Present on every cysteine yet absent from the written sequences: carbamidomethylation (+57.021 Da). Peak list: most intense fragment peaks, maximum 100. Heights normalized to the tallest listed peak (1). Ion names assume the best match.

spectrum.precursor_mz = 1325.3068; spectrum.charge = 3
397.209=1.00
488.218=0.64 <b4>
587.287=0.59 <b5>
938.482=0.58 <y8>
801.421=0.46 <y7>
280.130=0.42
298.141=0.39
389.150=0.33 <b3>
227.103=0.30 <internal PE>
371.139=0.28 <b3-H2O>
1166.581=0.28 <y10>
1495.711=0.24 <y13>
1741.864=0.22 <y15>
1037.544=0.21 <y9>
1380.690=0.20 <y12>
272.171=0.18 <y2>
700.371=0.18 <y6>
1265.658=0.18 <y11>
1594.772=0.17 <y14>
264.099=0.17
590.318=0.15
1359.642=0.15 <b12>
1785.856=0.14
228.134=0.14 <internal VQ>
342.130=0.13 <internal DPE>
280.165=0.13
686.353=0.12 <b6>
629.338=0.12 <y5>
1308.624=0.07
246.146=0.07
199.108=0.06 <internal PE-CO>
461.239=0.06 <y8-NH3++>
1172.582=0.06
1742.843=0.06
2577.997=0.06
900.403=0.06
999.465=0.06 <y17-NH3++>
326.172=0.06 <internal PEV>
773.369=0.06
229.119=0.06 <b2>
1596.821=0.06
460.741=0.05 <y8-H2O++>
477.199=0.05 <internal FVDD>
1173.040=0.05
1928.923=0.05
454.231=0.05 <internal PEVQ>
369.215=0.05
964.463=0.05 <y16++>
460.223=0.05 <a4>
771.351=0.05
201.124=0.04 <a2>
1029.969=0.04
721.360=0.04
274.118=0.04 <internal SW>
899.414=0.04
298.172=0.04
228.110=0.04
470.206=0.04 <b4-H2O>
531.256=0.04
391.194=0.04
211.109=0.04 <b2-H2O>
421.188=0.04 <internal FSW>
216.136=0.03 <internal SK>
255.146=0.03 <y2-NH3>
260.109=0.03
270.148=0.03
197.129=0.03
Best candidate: [Formyl]-VTCVVVDISKDDPEVQFSWFVDDVEVHTAQTQPR
Reliability: moderate, 70%
Alternatives: VT[Formyl]CVVVDISKDDPEVQFSWFVDDVEVHTAQTQPR, very weak, 15%
Neutral mass: 3972.899 Da

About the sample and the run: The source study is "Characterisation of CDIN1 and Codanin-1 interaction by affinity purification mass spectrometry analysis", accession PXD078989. The sample material stems from Homo sapiens. Experimental condition: strain: HUDEP-2. Digested with trypsin. Instrument = Q Exactive; fragmentation = HCD.